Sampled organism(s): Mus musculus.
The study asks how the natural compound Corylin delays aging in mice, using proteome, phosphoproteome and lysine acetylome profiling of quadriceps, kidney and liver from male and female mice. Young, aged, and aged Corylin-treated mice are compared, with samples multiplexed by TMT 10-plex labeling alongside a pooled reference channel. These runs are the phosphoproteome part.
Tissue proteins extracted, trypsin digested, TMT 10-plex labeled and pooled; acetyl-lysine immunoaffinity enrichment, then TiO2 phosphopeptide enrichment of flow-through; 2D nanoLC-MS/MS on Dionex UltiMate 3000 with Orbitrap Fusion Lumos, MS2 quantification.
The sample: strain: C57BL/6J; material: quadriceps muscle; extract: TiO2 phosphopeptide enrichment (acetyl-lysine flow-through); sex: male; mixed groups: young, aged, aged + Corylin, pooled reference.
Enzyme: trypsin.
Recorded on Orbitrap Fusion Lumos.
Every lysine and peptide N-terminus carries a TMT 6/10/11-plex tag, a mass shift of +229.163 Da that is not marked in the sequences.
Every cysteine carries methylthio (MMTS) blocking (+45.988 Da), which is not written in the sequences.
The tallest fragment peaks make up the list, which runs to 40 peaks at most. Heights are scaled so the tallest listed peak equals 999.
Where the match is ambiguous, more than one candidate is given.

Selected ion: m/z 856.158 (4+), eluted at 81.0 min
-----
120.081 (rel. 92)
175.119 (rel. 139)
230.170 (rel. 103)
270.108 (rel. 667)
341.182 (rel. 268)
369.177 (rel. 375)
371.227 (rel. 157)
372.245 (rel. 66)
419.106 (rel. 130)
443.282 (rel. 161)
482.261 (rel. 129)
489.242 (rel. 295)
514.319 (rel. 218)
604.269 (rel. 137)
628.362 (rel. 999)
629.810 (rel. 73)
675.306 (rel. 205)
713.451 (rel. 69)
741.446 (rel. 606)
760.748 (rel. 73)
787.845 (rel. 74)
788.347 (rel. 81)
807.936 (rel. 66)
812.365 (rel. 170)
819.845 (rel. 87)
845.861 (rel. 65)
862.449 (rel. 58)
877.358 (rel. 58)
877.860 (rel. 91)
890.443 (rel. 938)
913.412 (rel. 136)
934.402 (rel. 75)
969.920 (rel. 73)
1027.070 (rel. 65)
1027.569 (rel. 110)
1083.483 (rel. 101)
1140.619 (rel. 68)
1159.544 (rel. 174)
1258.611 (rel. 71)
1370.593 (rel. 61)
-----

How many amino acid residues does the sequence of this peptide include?
Peptide length = 31 residues.

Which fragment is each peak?
175.119,y1 +R
489.242,y4 +AQD
604.269,y5 +D
675.306,y6 +A
812.365,y7 +H
913.412,y8 +T
819.845,y15++
877.358,y16++ +D
372.245,b2 +AA
443.282,b3 +A
514.319,b4 +A
628.362,b5 +N
741.446,b6 +L
890.443,b7 +C
1159.544,b10 +PGD
1258.611,b11 +V
1083.483,y10-CH4SO
1370.593,y13-CH4SO
787.845,y15-CH4SO++
713.451,a6
862.449,a7
270.108,internal PGD
369.177,internal PGDV
419.106,internal CPGD
482.261,internal PGDVI
120.081,imm. F
230.170,intact tag
788.347,y15-CH4SO++ isotope
877.860,y16++ isotope

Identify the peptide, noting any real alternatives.
1. AAAANLCPGDVILAIDGFGTESM(+15.99)THADAQDR (prob. 0.99)